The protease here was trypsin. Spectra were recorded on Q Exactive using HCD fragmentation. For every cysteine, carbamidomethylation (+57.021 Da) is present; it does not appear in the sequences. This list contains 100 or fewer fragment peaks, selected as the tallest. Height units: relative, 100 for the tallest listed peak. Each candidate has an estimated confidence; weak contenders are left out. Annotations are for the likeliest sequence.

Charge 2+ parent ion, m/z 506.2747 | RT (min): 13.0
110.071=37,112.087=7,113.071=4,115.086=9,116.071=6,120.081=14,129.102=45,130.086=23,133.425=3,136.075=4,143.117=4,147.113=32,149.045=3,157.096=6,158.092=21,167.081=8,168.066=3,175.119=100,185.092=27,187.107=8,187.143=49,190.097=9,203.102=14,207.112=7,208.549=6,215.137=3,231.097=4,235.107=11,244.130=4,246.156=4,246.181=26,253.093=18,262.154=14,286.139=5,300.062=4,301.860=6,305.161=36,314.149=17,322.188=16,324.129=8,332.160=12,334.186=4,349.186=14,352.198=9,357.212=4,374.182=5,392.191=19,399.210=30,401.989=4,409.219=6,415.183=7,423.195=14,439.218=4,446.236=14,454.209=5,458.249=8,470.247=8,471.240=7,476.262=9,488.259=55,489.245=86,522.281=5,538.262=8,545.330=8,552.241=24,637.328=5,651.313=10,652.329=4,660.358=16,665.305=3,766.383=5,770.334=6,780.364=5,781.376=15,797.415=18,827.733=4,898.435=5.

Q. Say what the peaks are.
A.
147.11	y1
246.18	y2
545.33	y5
660.36	y6
797.42	y7
399.21	y7++
215.14	b2
352.20	b3
538.26	b5
637.33	b6
129.10	y1-H2O
130.09	y1-NH3
357.21	y3-H2O
334.19	b3-H2O
187.14	a2
286.14	internal-DAV
324.13	internal-HDA
415.18	internal-DAVE
423.20	internal-HDAV
110.07	imm H

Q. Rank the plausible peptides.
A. TIHDAVEVK (90%)

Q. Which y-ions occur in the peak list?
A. y1, y2, y5, y6 and y7.

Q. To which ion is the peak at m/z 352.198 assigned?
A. m/z 352.198 is b3: the first 3 residues (TIH), charge 1+.

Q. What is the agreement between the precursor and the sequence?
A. The calculated value is m/z 506.2771, and the resulting error is -4.8 ppm.